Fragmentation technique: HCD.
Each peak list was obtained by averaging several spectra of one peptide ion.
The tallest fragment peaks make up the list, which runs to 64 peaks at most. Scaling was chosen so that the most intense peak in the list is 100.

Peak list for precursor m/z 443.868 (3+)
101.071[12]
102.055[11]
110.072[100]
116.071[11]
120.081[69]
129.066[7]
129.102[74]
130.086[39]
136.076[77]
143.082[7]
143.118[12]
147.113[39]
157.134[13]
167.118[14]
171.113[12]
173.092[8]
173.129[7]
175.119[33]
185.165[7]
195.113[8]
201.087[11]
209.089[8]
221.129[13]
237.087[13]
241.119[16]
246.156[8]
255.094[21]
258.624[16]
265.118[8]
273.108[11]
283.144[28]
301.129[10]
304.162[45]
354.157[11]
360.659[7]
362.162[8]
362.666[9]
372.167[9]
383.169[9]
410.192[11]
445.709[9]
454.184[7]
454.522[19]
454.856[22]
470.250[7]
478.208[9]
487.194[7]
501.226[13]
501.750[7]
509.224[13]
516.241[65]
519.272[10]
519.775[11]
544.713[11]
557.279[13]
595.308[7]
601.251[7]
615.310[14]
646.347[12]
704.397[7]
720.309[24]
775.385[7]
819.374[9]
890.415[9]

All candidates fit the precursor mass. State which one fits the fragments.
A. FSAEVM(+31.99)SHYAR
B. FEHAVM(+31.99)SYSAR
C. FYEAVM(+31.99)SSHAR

Option C: FYEAVM(+31.99)SSHAR.

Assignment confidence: 99%
Peak labels:
102.06: immonium E
110.07: immonium H
120.08: immonium F
136.08: immonium Y
175.12: y1
246.16: y2
283.14: a2
360.66: y6++
383.17: int. SSHA
410.19: y7++
445.71: y8++
470.25: y4
501.23: y9-H2O++
557.28: y5
720.31: y6
819.37: y7
890.42: y8